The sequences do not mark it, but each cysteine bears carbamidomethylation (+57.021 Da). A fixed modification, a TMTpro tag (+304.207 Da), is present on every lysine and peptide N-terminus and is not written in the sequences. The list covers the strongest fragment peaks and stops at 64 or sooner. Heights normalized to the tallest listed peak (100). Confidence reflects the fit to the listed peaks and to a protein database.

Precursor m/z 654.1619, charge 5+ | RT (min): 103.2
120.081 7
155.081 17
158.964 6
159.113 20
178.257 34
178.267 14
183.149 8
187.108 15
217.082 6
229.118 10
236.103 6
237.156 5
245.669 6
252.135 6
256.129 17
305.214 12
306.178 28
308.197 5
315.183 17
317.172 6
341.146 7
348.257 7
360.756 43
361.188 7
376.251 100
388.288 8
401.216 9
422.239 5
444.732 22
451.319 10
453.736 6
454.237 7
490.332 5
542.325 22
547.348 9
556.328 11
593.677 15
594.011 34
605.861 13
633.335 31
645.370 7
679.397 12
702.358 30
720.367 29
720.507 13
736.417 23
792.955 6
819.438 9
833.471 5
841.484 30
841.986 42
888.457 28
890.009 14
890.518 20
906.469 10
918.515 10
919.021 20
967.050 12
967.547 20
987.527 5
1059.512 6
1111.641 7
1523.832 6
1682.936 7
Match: APCSVSVLDTPGPPINFVFEDIRK
Certainty: very high, 99%
Alternatives: none found
Mods: only the fixed ones
Formula: C136[13C]14H238N32[15N]4O42S
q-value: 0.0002
Protein match: Titin (Ttn, A2ASS6)
Species: Mus musculus
Precursor neutral mass: 3265.773 Da
Order not fixed by the main ion series: P2-C3, V7-T10, F19-D21, I22-R23
Fragment matches:
120.081,Imm-F
155.081,int PG
159.113,int SV-CO
187.108,int SV
217.082,int DT
229.118,int LD
252.135,int PGP
256.129,int TPG
305.214,intact tag
308.197,int PPI
348.257,a1
360.756,y3++
361.188,int NFV
376.251,b1
422.239,int PPIN
451.319,y1
556.328,y6++
593.677,y12+++
605.861,y7++
633.335,b3
679.397,y8++
702.358,b4-H2O
720.367,b4
720.507,y3
736.417,y9++
792.955,y10++
819.438,b5
841.484,y11++
841.986,y11++ isotope
888.457,b6-H2O
890.009,y12++
890.518,y12++ isotope
906.469,b6
918.515,y13++
919.021,y13++ isotope
967.050,y14++
967.547,y14++ isotope
987.527,b7-H2O
1111.641,y6

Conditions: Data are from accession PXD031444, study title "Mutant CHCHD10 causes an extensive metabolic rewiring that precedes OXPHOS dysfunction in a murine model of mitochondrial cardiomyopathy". Taxonomy: Mus musculus. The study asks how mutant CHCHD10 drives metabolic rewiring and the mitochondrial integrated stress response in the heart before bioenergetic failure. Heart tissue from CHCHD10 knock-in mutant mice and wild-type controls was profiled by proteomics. The digestion used trypsin. Data were collected with HCD fragmentation on Orbitrap Fusion Lumos.